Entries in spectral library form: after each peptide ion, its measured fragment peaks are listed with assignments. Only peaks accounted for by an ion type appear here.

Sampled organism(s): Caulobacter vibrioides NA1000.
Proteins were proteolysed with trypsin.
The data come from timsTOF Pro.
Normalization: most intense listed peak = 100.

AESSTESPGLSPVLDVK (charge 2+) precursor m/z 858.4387
361.207 12 [y3]; 458.192 12 [b5-H2O]; 476.198 7 [b5]; 512.803 5 [y10++]
587.233 16 [b6-H2O]; 605.242 19 [b6]; 664.274 7 [a7]; 670.414 37 [y6]
674.261 23 [b7-H2O]; 692.273 38 [b7]; 757.441 16 [y7]; 927.551 17 [y9]
941.421 10 [b10-H2O]; 959.432 17 [b10]; 1024.602 100 [y10]; 1046.463 8 [b11]
1111.633 48 [y11]; 1240.677 15 [y12]; 1515.792 15 [y15]; 1715.864 97 [precursor]
Confidence: confident

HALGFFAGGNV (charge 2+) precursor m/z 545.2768
271.141 10 [y3-H2O]; 289.154 6 [y3]; 300.129 6 [int AGGN]; 304.175 7 [b3-H2O]
352.168 8 [int GFF]; 372.701 15 [b7++]; 379.205 8 [b4]; 498.285 22 [a5]
526.279 58 [b5]; 673.348 100 [b6]; 711.351 9 [y7]; 801.406 33 [b8]
858.423 31 [b9]
Confidence: confident

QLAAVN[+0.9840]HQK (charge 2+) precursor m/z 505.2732
224.138 12 [b2-H2O]; 242.147 10 [b2]; 295.174 14 [b3-H2O]; 296.160 21 [b3-NH3]
313.187 13 [b3]; 352.159 10 [int VN[+0.9840]H]; 367.197 34 [b4-NH3]; 412.226 21 [y3]
527.259 100 [y4]; 626.325 43 [y5]; 697.361 75 [y6]; 768.402 67 [y7]
846.420 17 [b8-NH3]
Confidence: confident

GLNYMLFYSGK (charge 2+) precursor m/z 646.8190
250.117 7 [int NY-CO]; 278.112 13 [int NY]; 285.155 9 [b3]; 291.165 19 [y3]
409.151 8 [int NYM]; 454.231 22 [y4]; 601.299 53 [y5]; 638.317 10 [precursor-NH3++]
714.379 98 [y6]; 845.426 100 [y7]; 1008.482 31 [y8]; 1122.534 22 [y9]
Confidence: confident